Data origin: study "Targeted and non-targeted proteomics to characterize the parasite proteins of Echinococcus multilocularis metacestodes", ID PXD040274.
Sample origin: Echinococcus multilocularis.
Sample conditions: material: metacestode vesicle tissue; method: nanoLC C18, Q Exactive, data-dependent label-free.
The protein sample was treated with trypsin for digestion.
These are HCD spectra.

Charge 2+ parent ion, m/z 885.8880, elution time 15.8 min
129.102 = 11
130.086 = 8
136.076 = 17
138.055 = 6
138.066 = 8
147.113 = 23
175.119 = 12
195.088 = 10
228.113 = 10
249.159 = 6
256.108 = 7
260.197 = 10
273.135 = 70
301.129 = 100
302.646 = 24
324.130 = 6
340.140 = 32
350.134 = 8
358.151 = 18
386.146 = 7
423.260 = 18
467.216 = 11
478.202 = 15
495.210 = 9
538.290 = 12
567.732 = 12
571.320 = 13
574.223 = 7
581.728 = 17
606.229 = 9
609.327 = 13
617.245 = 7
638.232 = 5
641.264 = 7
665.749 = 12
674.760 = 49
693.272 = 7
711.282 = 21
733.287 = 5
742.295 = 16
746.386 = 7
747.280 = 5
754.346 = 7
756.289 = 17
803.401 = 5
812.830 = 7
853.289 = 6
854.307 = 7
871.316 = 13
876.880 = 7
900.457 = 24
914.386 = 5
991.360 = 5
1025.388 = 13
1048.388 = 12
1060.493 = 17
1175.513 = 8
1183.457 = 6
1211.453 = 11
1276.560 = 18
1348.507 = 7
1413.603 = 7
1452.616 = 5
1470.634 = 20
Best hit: HYGHTDC[Carbamidomethyl]PGHADYIK, confident
Chemical formula: C77H107N23O24S
Explained intensity: 77%
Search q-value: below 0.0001
From protein: Elongation factor Tu (EmuJ_000102600, A0A087VY79)
Protein positions: 114-128
Taxon: Echinococcus multilocularis
Fragment annotation:
- b2, 301.129
- a2, 273.135
- b12(2+), 674.760
- b3-H2O, 340.140
- y8, 900.457
- y1, 147.113
- b6, 711.282
- y13, 1470.634
- y3, 423.260
- b3, 358.151
- y11, 1276.560
- immonium Y, 136.076
- b10(2+), 581.728
- y9, 1060.493
- b13(2+), 756.289
- int(PGHAD), 478.202
- b9, 1025.388
- y5, 609.327
- b7, 871.316
- y4, 538.290
- b12-H2O(2+), 665.749
- a4, 467.216
- y1-H2O, 129.102
- int(GH), 195.088
- y2, 260.197
- b4, 495.210
- y1-NH3, 130.086
- y10, 1175.513
- int(ADY), 350.134
- b12, 1348.507
- y12, 1413.603
- precursor-H2O(2+), 876.880
- int(PGHADY), 641.264
- y6, 746.386
- b14(2+), 812.830
- b11(2+), 617.245
- b6-H2O, 693.272
- int(HAD), 324.130
- b13-H2O(2+), 747.280
- y7, 803.401
- y13-H2O, 1452.616